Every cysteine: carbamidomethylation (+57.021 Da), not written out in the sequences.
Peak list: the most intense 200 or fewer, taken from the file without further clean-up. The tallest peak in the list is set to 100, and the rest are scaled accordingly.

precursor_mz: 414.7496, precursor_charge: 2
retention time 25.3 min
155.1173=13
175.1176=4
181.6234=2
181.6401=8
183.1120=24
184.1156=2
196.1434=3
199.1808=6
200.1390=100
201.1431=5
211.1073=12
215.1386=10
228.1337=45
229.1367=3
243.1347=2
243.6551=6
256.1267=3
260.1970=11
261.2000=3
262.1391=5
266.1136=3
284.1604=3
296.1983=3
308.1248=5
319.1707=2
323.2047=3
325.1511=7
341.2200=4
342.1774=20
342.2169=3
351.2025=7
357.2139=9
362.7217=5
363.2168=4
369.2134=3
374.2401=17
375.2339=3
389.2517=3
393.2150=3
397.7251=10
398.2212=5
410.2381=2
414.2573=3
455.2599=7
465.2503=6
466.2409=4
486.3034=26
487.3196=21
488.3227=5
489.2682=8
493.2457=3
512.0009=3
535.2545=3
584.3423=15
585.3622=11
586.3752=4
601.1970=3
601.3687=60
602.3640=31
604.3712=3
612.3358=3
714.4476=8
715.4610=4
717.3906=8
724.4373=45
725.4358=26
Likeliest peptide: NLNLNIK
Posterior probability: 98%
Calculated monoisotopic mass: 827.4865 Da
Precursor mass error: -2.2 ppm
Matched intensity: 50%
Cleavages seen: 5 of 6
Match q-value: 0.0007
Protein match: Oligomycin resistance ATP-dependent permease YOR1 (YOR1, P53049)
Location: 1232-1238
Species: Saccharomyces cerevisiae
Observed mass: 827.485 Da
Assigned peaks: 200.1390 (a2) | 201.1431 (a2 M+1) | 211.1073 (b2-NH3) | 228.1337 (b2) | 229.1367 (b2 M+1) | 260.1970 (y2) | 261.2000 (y2 M+1) | 325.1511 (b3-NH3) | 341.2200 (internal-LNL) | 342.1774 (b3) | 357.2139 (y3-NH3) | 374.2401 (y3) | 455.2599 (b4) | 487.3196 (y4) | 488.3227 (y4 M+1) | 584.3423 (y5-NH3) | 601.3687 (y5) | 714.4476 (y6)

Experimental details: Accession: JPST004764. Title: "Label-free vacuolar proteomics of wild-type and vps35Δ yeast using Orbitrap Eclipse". This sample is of Saccharomyces cerevisiae origin. Experimental condition: strain: BY4741; material: isolated vacuoles; genotype: vps35 deletion; time: stationary phase. The peptides result from digestion with trypsin. Spectra were recorded on Orbitrap Eclipse using HCD fragmentation.